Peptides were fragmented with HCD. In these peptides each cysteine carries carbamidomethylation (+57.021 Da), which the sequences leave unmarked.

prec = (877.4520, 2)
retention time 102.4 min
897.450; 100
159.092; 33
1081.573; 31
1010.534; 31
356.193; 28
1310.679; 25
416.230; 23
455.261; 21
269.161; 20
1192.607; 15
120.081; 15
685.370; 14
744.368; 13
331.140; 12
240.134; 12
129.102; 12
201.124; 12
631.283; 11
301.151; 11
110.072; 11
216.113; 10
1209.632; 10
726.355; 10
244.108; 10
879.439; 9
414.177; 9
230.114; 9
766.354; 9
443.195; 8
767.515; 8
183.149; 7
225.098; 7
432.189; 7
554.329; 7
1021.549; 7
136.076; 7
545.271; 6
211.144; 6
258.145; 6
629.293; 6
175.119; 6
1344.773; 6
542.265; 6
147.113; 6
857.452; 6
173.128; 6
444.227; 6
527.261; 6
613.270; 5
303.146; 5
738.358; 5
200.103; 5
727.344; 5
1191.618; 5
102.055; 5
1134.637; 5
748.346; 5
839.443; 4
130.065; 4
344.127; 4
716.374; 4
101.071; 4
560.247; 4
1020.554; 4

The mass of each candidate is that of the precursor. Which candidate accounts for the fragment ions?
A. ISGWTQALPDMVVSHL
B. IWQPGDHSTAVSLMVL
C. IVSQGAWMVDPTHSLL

Answer A: ISGWTQALPDMVVSHL. Count of matched b and y ions: 16 for A, 0 for B and 0 for C.

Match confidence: 0.99
Assignments:
101.071 imm(Q)
110.072 imm(H)
159.092 imm(W)
173.128 a2+
183.149 int(LP-CO)
200.103 int(QA)
201.124 b2+
211.144 int(LP)
216.113 int(GW-CO)
225.098 int(SH)
230.114 int(TQ)
240.134 b3-H2O+
244.108 int(GW)
258.145 b3+
269.161 y2+
301.151 int(TQA)
331.140 int(SGW)
344.127 int(PDM)
356.193 y3+
416.230 a4+
432.189 int(SGWT)
443.195 int(PDMV)
444.227 b4+
455.261 y4+
527.261 b5-H2O+
542.265 int(PDMVV)
545.271 b5+
554.329 y5+
629.293 int(PDMVVS)
685.370 y6+
716.374 a7+
726.355 b7-H2O+
727.344 b7-NH3+
744.368 b7+
839.443 b8-H2O+
857.452 b8+
879.439 y8-H2O+
897.450 y8+
1010.534 y9+
1081.573 y10+
1191.618 y11-H2O+
1192.607 y11-NH3+
1209.632 y11+
1310.679 y12+